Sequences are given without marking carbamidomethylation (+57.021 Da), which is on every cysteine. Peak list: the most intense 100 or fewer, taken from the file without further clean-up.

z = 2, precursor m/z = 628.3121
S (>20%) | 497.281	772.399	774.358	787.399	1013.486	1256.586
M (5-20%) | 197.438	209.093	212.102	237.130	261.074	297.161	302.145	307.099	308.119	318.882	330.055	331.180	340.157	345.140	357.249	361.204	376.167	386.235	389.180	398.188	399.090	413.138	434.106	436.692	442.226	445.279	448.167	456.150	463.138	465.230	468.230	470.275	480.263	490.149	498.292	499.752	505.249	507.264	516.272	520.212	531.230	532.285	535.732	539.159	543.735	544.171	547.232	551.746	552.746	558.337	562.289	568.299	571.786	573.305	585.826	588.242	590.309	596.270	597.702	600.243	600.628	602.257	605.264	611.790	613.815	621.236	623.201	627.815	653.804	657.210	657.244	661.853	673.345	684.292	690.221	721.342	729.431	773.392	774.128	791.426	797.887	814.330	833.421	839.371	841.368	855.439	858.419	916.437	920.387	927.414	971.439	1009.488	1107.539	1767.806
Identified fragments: 357.249 y3; 673.345 y6; 787.399 y7; 916.437 y8; 1013.486 y9
Peptide: ELPENDNSPLK
Estimated probability: 99%
Other contenders: -
PTMs: none
Elemental formula: C53H86N14O21
Monoisotopic mass: 1254.6092 Da
Mass error: +0.4 ppm
Backbone bonds with an ion: 5 of 10
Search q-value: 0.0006
Order not shown by the fragments: E1-L2, D6-S8, P9-K11

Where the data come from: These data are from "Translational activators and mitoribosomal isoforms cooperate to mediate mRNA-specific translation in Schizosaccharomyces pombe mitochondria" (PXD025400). Species sampled: Schizosaccharomyces pombe 927. The sample: material: mitochondria; extract: anti-cMyc immunoprecipitate. Enzymatic digestion was performed using trypsin. What were the spectra measured on? timsTOF Pro.